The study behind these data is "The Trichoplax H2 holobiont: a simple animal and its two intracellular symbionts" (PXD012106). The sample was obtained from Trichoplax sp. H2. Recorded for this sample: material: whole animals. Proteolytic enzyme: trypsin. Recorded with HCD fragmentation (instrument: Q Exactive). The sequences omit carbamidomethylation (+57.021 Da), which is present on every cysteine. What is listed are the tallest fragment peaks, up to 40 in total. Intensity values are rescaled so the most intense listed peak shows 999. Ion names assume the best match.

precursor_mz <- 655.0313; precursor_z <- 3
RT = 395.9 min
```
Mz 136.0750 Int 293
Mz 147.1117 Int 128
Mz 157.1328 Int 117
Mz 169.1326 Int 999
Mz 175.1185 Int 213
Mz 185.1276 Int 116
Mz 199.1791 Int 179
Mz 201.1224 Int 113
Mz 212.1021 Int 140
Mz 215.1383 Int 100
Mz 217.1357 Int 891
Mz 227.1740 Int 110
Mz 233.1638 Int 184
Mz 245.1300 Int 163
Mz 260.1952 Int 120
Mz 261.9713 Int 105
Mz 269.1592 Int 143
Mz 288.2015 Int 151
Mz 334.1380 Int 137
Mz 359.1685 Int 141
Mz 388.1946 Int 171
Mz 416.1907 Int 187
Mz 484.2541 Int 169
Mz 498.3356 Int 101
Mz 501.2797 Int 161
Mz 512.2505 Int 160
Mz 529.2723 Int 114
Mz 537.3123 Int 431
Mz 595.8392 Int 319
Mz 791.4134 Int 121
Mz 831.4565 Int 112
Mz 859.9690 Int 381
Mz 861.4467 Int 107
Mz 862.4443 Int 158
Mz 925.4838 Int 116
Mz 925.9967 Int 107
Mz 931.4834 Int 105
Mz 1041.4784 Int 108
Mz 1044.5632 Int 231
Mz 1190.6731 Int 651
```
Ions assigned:
- 217.1357: a2
- 1190.6731: y10
- 859.9690: y15 2+
- 595.8392: y10 2+
- 136.0750: imm Y
- 416.1907: int(GPNF)
- 245.1300: b2
- 359.1685: int(PNF)
- 147.1117: y1
- 260.1952: y2
- 925.4838: y16 2+
- 831.4565: y14 2+
Peptide: IMGPNFIPGKKEDLYLK [0.90]
Elemental formula: C92H147N21O24S | Calculated monoisotopic mass: 1962.0649 Da | Mass error: +3.7 ppm | Explained intensity: 41% | Protein match: Tr-type G domain-containing protein (TRIADDRAFT_37398, B3RSP1) | Observed mass: 1962.072 Da